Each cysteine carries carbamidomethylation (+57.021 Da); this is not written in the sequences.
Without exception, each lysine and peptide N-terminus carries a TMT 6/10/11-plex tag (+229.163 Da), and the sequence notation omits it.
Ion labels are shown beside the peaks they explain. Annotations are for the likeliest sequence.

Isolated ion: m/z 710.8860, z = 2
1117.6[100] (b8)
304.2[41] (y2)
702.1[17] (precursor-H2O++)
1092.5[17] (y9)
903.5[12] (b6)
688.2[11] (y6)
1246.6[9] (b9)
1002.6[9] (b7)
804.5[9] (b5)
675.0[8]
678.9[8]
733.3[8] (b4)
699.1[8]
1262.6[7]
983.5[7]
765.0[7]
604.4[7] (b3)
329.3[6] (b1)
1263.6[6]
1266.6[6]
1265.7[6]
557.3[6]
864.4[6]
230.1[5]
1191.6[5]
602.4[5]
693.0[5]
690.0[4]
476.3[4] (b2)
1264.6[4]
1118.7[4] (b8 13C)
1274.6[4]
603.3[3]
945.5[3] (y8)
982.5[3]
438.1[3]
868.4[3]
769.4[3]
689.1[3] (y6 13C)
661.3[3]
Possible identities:
  VFQEAVVDER (near certain)
Calculated monoisotopic mass: 1419.7561 Da | Mass error: +1.0 ppm | Bonds covered: 9 of 9 | Source protein: Nonsense-mediated mRNA decay factor SMG7 (SMG7, Q92540) | Organism: Homo sapiens

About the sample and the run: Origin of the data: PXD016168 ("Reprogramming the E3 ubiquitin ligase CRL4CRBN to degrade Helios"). Sampled organism(s): Homo sapiens. Peptides were generated by digestion with trypsin. MS instrument: Orbitrap Fusion Lumos | fragmentation: CID. MS2 resolution: low (0.5 m/z tolerance).